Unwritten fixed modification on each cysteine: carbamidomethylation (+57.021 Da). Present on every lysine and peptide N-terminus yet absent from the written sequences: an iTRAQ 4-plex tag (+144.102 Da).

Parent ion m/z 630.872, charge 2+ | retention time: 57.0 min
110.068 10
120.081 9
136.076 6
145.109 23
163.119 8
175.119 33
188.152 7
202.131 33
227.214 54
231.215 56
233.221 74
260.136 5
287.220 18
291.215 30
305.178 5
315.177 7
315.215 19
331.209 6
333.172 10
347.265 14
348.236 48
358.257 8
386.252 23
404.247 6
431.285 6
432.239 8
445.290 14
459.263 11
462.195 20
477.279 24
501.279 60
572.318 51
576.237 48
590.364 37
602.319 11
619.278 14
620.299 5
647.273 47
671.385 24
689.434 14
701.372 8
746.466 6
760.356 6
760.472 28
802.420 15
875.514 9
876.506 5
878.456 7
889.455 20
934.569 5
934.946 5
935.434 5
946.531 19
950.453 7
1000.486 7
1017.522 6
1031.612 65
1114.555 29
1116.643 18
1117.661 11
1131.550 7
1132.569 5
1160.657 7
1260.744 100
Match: GIADAVLEGK
Confidence in the match: 99%
Formula: C50[13C]6H97N13[15N]2O17
Intensity explained: 43%
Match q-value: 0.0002
Protein match: Small ribosomal subunit protein uS2 (rpsB, Q5F5F3)
Protein's organism: Neisseria gonorrhoeae
Annotated peaks:
110.068 10 unassigned
120.081 9 unassigned
136.076 6 unassigned
145.109 23 intact tag
163.119 8 unassigned
175.119 33 unassigned
188.152 7 unassigned
202.131 33 b1+
227.214 54 unassigned
231.215 56 unassigned
233.221 74 unassigned
260.136 5 unassigned
287.220 18 a2+
291.215 30 y1+
305.178 5 unassigned
315.177 7 unassigned
315.215 19 b2+
331.209 6 y2-NH3+
333.172 10 unassigned
347.265 14 unassigned
348.236 48 y2+
358.257 8 a3+
386.252 23 b3+
404.247 6 unassigned
431.285 6 unassigned
432.239 8 unassigned
445.290 14 unassigned
459.263 11 unassigned
462.195 20 unassigned
477.279 24 y3+
501.279 60 b4+
572.318 51 b5+
576.237 48 unassigned
590.364 37 y4+
602.319 11 unassigned
619.278 14 unassigned
620.299 5 unassigned
647.273 47 unassigned
671.385 24 b6+
689.434 14 y5+
701.372 8 unassigned
746.466 6 unassigned
760.356 6 unassigned
760.472 28 y6+
802.420 15 unassigned
875.514 9 unassigned
876.506 5 unassigned
878.456 7 unassigned
889.455 20 unassigned
934.569 5 unassigned
934.946 5 unassigned
935.434 5 unassigned
946.531 19 y8+
950.453 7 unassigned
1000.486 7 unassigned
1017.522 6 unassigned
1031.612 65 unassigned
1114.555 29 unassigned
1116.643 18 unassigned
1117.661 11 unassigned
1131.550 7 unassigned
1132.569 5 unassigned
1160.657 7 unassigned
1260.744 100 prec+
Likely co-fragmented peptide: GMVTSIEPGLYRPGK, 3+, precursor 631.69. Ions: 333.17 = b2+ | 432.24 = b3+ | 445.29 = y3+ | 1031.61 = y8+ | 1160.66 = y9+

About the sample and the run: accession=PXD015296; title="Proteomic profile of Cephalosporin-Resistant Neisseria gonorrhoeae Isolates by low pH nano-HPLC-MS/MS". Source species: Neisseria gonorrhoeae. The sample: material: cells; medium: GC agar; time: 20 h growth; extract: whole-cell lysate, tryptic peptides; itraq channels: reference strain ATCC 49226 (114) and three cephalosporin-resistant clinical isolates (115, 116, 117). The peptides result from digestion with trypsin. Mass spectrometer used: Q Exactive.